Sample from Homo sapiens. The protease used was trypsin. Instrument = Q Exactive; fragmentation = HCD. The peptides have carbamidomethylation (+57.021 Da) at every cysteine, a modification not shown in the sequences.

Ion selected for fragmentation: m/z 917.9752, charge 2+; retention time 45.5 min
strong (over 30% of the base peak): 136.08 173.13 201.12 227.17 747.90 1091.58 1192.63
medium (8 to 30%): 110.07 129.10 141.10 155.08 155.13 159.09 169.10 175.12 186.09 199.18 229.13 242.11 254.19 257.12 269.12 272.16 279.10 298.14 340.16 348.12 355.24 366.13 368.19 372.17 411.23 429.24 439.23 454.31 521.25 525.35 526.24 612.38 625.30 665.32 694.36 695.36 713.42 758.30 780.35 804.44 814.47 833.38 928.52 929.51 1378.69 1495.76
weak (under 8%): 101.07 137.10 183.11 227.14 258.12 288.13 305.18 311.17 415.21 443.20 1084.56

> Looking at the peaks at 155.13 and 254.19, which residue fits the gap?
Gap: 99.06 | Match: valine (V) | Residue mass: 99.07

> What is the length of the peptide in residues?
The peptide has 18 residues.

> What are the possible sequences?
TVAGGAWTYNTTSAVTVK(+8.01)
Confidence in the match: 99%

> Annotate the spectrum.
155.13 [y1]; 254.19 [y2]; 355.24 [y3]; 454.31 [y4]; 525.35 [y5]; 612.38 [y6]; 713.42 [y7]; 814.47 [y8]; 928.52 [y9]; 1091.58 [y10]; 1192.63 [y11]; 1378.69 [y12]; 201.12 [b2]; 272.16 [b3]; 183.11 [b2-H2O]; 311.17 [b4-H2O]; 368.19 [b5-H2O]; 439.23 [b6-H2O]; 625.30 [b7-H2O]; 173.13 [a2]; 186.09 [int(AGG)]; 257.12 [int(AGGA)]; 258.12 [int(AW)]; 288.13 [int(WT)]; 372.17 [int(GGAW)]; 136.08 [immonium Y]; 159.09 [immonium W]

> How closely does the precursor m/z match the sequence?
Expected m/z 917.9749; deviation +0.3 ppm.